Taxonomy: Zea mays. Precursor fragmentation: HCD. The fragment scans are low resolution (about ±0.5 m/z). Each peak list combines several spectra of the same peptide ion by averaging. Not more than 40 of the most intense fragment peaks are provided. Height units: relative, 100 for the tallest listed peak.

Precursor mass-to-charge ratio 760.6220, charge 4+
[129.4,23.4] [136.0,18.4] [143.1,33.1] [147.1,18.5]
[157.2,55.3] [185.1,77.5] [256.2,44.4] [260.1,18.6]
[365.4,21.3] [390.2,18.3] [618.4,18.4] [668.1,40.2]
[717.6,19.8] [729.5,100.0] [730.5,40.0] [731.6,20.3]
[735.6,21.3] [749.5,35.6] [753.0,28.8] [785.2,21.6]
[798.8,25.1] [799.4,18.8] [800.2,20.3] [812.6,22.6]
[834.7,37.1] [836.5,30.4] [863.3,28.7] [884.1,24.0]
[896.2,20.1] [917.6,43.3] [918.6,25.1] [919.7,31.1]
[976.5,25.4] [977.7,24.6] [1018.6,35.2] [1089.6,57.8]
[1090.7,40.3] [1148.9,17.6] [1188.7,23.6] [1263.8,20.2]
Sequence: IAAVC(cam)NDASIAHAEHQYVATGMPTEAALK (confidence 0.99)
Modifications: carbamidomethylation on C5
Monoisotopic mass: 3038.4590 Da
Share of listed intensity explained: 55%
Residues the ladder does not order: I1-A2, C5-D7, A8-A11, H12-Y17, G21-M22, P23-A27
Identified fragments:
136.0	immonium Y
147.1	y1
157.2	a2
185.1	b2
256.2	b3
260.1	y2
365.4	y7²⁺
618.4	b17³⁺
729.5	y7
730.5	y7 13C
800.2	y15-H2O²⁺
896.2	y25³⁺
917.6	y9
918.6	y9 13C
977.7	y18²⁺
1018.6	y10
1089.6	y11
1148.9	y22²⁺
1188.7	y12